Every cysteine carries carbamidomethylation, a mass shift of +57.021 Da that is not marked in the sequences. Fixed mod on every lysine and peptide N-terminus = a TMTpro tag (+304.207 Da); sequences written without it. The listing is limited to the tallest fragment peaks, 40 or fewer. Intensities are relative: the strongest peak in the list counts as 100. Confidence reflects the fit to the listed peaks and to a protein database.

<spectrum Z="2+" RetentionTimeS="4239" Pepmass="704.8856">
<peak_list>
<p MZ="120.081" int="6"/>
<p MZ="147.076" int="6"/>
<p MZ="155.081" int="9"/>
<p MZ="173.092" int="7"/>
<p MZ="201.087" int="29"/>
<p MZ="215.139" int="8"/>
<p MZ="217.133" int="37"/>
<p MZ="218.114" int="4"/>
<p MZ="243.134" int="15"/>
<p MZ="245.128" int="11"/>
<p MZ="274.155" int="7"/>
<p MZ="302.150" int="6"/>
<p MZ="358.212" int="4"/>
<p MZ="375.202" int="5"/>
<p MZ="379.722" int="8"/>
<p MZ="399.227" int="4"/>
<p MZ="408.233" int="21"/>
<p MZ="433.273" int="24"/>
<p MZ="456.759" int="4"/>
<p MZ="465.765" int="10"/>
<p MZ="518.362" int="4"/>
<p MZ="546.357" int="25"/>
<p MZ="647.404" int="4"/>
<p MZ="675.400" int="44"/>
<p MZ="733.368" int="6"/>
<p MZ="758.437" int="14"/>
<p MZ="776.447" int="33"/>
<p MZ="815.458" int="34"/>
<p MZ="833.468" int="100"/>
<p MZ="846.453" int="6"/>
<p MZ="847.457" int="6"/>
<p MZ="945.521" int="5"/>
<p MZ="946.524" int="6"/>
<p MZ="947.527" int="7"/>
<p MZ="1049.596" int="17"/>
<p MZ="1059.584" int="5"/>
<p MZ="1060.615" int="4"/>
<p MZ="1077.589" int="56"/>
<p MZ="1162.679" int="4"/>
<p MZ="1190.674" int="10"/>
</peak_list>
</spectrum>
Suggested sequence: QIETGPFLEA (prob. 0.99)
PTMs: only the fixed ones; Elemental formula: C58[13C]7H102N12[15N]2O20; Error: -0.3 ppm; Share of listed intensity explained: 81%; Cleavages seen: 7 of 9; From protein: Glycolipid transfer protein (Gltp, Q9JL62); Location: 17-26; Organism: Mus musculus; Measured neutral mass: 1407.757 Da
Marked peaks:
- F immonium, 120.081
- internal GP, 155.081
- y2-H2O+, 201.087
- internal IE-CO, 215.139
- internal PF-CO, 217.133
- internal IE, 243.134
- internal PF, 245.128
- internal GPF, 302.150
- internal PFL, 358.212
- b1+, 433.273
- a2+, 518.362
- b2+, 546.357
- a3+, 647.404
- b3+, 675.400
- b4-H2O+, 758.437
- b4+, 776.447
- b5-H2O+, 815.458
- b5+, 833.468
- a7+, 1049.596
- b7-H2O+, 1059.584
- b7+, 1077.589
- a8+, 1162.679
- b8+, 1190.674

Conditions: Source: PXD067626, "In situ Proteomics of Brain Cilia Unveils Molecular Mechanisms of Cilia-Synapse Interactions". Sampled organism(s): Mus musculus. Sample details: extract: streptavidin-enriched biotinylated proteins; fraction: fraction 4. The proteins had been digested by trypsin. Fragmentation used: HCD.